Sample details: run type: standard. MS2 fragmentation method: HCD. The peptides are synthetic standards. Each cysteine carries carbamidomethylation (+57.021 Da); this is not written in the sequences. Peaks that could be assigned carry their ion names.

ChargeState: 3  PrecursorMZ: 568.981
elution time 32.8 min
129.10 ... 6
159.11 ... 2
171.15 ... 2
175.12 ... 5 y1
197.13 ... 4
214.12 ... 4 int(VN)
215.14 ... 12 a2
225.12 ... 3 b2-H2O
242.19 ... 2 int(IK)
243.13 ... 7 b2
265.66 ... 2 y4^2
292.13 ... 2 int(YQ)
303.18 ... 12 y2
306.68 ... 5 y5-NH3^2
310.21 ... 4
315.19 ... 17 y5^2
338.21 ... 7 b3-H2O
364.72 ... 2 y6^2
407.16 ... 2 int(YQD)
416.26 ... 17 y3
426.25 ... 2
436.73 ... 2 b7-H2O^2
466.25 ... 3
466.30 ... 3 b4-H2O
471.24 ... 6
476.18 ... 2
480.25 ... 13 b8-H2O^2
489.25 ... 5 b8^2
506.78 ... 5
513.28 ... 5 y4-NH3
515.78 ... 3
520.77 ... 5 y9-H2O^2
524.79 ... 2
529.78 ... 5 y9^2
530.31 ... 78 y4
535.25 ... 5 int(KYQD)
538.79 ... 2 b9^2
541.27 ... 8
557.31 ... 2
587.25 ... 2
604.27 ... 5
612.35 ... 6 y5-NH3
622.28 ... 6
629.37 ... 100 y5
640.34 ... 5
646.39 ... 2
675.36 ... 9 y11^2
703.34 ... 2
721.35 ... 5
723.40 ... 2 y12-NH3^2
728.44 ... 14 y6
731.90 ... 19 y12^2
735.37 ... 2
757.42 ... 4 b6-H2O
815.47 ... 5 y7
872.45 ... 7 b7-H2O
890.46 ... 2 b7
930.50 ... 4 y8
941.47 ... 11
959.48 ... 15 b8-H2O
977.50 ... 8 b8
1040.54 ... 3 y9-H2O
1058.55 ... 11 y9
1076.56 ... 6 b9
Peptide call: ELIKYQDSVVNIQR (0.99)
Mods: none
Chemical formula: C75H125N21O24
Matched intensity: 83%
Bond coverage: 11 of 13
Measured neutral mass: 1703.921 Da
Order taken from the database: E1-L2, K4-Y5